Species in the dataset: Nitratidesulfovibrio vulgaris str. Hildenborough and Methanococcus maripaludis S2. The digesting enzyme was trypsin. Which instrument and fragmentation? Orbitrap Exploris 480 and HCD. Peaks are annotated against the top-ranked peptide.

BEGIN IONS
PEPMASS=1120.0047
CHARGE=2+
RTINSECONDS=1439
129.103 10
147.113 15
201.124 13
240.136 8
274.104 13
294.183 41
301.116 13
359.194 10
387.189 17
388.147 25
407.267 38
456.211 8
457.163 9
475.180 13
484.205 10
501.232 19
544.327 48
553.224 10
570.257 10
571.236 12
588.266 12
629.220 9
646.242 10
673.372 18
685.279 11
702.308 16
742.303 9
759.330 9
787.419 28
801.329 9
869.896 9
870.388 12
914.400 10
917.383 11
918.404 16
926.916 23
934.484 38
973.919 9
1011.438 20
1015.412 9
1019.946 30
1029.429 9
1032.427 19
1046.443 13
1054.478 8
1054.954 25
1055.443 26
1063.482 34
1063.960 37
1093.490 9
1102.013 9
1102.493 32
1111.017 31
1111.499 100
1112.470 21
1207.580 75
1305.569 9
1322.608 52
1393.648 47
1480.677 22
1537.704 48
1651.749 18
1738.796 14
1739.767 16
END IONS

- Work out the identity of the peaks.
  1111.499 precursor-NH3^2+ | 1207.580 y10 | 1322.608 y11 | 1537.704 y14 | 544.327 y4 | 1393.648 y12 | 294.183 y2 | 407.267 y3 | 934.484 y7 | 1019.946 y19^2+ | 787.419 y6 | 388.147 int. SGEN | 1054.954 y20-NH3^2+ | 926.916 y17^2+ | 1480.677 y13 | 1011.438 y19-NH3^2+ | 1032.427 b11 | 501.232 b5 | 1651.749 y15 | 673.372 y5 | 387.189 b4 | 918.404 y17-NH3^2+ | 702.308 b7 | 147.113 y1 | 274.104 int. SGE | 301.116 int. GEN | 201.124 b2 | 571.236 b6-NH3 | 588.266 b6 | 685.279 b7-NH3 | 484.205 b5-NH3 | 570.257 b6-H2O | 359.194 a4 | 129.103 y1-H2O | 869.896 y16^2+ | 759.330 b8 | 742.303 b8-NH3 | 1305.569 y11-NH3 | 240.136 b3-H2O

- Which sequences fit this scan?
  ISGENSNGSADSGEFNEHLFK [0.99]

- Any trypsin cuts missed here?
  Zero missed sites.

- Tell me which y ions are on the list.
  y1, y2, y3, y4, y5, y6, y7, y10, y11, y12, y13, y14, y15, y16, y17 and y19.

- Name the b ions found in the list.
  b2, b4, b5, b6, b7, b8 and b11.